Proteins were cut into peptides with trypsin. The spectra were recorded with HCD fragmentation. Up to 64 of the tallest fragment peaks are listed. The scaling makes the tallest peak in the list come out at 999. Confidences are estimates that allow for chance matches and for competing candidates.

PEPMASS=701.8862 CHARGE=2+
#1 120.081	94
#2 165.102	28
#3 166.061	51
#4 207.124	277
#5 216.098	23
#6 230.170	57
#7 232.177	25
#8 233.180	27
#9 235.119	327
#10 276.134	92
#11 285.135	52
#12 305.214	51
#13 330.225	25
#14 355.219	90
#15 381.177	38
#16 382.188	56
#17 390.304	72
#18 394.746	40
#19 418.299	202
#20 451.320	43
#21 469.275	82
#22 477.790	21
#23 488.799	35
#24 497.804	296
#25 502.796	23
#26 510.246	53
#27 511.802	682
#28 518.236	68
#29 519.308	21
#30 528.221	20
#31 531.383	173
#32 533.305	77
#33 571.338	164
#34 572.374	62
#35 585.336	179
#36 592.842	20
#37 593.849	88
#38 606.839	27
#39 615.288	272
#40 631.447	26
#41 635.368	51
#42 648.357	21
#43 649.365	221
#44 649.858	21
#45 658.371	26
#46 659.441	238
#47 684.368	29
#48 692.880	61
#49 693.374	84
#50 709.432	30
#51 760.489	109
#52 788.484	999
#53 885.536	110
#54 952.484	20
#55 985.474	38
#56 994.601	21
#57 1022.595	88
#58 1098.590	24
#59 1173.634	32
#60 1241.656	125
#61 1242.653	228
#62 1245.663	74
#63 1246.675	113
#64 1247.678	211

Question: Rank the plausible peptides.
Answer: (+304.21)-ILQEPHFQS [0.99]

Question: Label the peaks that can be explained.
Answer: 120.081 is imm(F), 207.124 is internal PH-CO, 216.098 is y2-H2O, 235.119 is internal PH, 276.134 is internal FQ, 285.135 is internal HF, 305.214 is tag ion, 381.177 is y3, 382.188 is internal PHF, 390.304 is a1, 418.299 is b1, 502.796 is b6-H2O++, 510.246 is internal PHFQ, 511.802 is b6++, 518.236 is y4, 531.383 is b2, 585.336 is b7++, 615.288 is y5, 631.447 is a3, 649.365 is b8++, 659.441 is b3, 692.880 is p-H2O++, 693.374 is p-NH3++, 760.489 is a4, 788.484 is b4, 885.536 is b5, 985.474 is y8, 994.601 is a6, 1022.595 is b6

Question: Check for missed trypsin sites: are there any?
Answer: Missed sites: 0.

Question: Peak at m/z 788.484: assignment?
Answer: The signal at m/z 788.484 is annotated b4: the first 4 residues (ILQE), charge 1+.

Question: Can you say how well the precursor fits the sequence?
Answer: From the calculated m/z, 701.8861, an error of +0.1 ppm follows.

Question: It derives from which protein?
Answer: MAGUK p55 subfamily member 2 (Mpp2, Q9WV34), residues 94 to 102.